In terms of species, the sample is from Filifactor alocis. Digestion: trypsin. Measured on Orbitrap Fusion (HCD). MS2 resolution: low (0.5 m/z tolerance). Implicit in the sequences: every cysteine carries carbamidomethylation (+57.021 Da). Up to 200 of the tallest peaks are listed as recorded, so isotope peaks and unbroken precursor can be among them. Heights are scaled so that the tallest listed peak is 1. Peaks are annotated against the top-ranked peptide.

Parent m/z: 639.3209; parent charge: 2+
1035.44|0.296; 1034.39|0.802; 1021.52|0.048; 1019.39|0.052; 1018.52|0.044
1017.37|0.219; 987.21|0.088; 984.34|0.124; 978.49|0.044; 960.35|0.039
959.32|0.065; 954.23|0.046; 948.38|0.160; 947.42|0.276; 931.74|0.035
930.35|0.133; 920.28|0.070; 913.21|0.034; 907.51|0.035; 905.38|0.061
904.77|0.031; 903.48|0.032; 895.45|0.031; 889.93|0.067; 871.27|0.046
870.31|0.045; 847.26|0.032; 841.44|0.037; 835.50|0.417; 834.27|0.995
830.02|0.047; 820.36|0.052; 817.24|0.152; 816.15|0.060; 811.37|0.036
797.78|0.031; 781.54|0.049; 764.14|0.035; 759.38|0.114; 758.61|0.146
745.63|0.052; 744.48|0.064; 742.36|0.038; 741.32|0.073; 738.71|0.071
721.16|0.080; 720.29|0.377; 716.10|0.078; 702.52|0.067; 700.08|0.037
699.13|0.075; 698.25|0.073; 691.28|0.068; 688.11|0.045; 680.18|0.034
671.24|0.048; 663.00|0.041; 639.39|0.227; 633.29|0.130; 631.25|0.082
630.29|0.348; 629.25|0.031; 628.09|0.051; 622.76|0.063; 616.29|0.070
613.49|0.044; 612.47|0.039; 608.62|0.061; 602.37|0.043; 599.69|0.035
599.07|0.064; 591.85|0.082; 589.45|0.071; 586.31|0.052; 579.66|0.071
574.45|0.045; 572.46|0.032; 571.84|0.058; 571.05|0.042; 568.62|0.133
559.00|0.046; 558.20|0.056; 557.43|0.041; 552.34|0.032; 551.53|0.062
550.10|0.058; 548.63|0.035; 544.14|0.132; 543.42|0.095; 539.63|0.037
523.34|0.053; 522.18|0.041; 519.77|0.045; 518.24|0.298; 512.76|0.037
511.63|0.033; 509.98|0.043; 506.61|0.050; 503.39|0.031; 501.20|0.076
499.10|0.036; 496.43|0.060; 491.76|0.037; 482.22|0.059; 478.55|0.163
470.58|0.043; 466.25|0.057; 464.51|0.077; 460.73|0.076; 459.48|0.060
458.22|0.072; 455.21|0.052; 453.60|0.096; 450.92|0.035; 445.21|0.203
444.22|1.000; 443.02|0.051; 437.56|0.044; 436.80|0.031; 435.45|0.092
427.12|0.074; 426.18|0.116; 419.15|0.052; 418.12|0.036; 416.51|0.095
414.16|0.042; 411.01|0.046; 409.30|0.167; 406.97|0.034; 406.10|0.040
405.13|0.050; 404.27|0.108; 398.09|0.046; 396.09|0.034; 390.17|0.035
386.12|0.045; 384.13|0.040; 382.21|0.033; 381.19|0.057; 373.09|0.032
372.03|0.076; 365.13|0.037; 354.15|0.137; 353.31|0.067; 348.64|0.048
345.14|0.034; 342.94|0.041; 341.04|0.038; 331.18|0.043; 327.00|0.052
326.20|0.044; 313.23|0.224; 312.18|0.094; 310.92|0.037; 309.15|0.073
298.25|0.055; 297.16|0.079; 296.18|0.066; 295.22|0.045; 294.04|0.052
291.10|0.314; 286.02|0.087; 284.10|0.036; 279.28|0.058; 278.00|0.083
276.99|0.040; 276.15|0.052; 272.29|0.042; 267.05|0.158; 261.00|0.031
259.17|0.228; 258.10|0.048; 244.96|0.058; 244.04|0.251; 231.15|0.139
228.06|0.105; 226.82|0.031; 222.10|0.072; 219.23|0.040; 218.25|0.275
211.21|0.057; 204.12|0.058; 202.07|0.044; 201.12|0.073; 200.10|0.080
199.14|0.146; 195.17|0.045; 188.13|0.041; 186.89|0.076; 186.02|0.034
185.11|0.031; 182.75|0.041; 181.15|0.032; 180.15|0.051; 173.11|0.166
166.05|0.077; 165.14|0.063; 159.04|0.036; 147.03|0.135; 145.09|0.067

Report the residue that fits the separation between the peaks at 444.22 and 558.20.
They sit 113.98 apart, and that matches asparagine (N) (residue mass 114.04).

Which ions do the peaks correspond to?
145.09 b2, 147.03 y1, 204.12 y2, 244.04 b3, 291.10 y3, 331.18 b4, 404.27 y4, 426.18 b5-H2O, 444.22 b5, 445.21 b5 isotope, 518.24 y5, 558.20 b6, 630.29 precursor-H2O++, 633.29 y6, 720.29 y7, 721.16 y7 isotope, 834.27 y8, 930.35 y9-NH3, 947.42 y9, 948.38 y9 isotope, 1034.39 y10, 1035.44 y10 isotope

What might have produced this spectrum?
SGVSLNSDNISGK, 0.99